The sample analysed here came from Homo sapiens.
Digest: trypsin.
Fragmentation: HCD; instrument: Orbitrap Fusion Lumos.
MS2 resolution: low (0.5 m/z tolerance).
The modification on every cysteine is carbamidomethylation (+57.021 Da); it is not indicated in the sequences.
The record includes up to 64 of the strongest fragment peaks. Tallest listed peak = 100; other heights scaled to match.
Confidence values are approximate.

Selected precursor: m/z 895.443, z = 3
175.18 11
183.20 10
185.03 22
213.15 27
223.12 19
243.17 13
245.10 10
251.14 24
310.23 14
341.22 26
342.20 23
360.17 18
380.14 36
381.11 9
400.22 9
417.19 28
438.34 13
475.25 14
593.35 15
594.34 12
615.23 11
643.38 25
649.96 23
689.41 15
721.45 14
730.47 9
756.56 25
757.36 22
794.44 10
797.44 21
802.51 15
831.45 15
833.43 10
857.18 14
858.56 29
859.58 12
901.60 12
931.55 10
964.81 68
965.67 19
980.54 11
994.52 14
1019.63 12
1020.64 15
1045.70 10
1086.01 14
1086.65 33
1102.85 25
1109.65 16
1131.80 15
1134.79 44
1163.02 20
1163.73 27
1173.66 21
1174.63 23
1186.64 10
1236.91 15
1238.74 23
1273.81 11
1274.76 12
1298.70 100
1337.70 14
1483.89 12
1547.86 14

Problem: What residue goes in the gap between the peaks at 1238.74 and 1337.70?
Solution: The gap comes to 98.96. The residue that fits is valine (V), residue mass 99.07.

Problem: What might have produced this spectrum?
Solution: DPFGPPDAPDKPIVEDVTSNSM[Oxidation]LVK
Confidence in the match: near certain, 99%

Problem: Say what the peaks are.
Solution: 185.03 a2; 213.15 b2; 360.17 b3; 417.19 b4; 593.35 y5; 689.41 y6-H2O; 794.44 y7; 797.44 b8; 994.52 y9; 1086.01 y20++; 1109.65 y10; 1134.79 y21++; 1163.02 y22++; 1236.91 y23++; 1238.74 y11; 1337.70 y12; 1547.86 y14

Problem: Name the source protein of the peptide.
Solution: Titin (TTN, Q8WZ42), residues 15825 to 15849.